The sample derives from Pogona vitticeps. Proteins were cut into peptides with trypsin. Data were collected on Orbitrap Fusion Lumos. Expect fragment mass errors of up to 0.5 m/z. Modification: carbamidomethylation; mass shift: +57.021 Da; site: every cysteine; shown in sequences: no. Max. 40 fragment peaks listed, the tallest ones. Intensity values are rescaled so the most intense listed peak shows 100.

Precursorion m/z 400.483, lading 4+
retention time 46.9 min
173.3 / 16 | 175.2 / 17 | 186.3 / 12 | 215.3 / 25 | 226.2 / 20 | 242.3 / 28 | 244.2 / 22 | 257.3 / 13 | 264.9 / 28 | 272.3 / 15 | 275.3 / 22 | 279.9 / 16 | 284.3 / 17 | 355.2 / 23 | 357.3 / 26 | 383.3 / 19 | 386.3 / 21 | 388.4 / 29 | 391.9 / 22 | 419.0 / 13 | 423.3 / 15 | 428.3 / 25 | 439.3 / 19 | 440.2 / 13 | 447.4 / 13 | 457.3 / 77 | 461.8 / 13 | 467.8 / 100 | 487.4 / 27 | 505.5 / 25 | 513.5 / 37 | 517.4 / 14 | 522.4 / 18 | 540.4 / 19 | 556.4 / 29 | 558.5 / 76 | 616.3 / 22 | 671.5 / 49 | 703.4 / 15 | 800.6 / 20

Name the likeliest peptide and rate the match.
GKEAAVENEIAVLKK, probability 0.99

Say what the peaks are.
186.3: b2 | 244.2: y4^2+ | 257.3: y2-H2O | 275.3: y2 | 279.9: y5^2+ | 386.3: b4 | 388.4: y3 | 439.3: b5-H2O | 457.3: b5 | 487.4: y4 | 513.5: y9-H2O^2+ | 522.4: y9^2+ | 540.4: y5-H2O | 556.4: b6 | 558.5: y5 | 671.5: y6 | 800.6: y7

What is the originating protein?
Calcium/calmodulin-dependent protein kinase type 1B (PNCK, A0A6J0TRE1), residues 56 to 70.

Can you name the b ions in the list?
b2, b4, b5 and b6.

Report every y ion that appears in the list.
y2, y3, y4, y5, y6, y7 and y9.

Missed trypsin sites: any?
2, located after K2 and K14.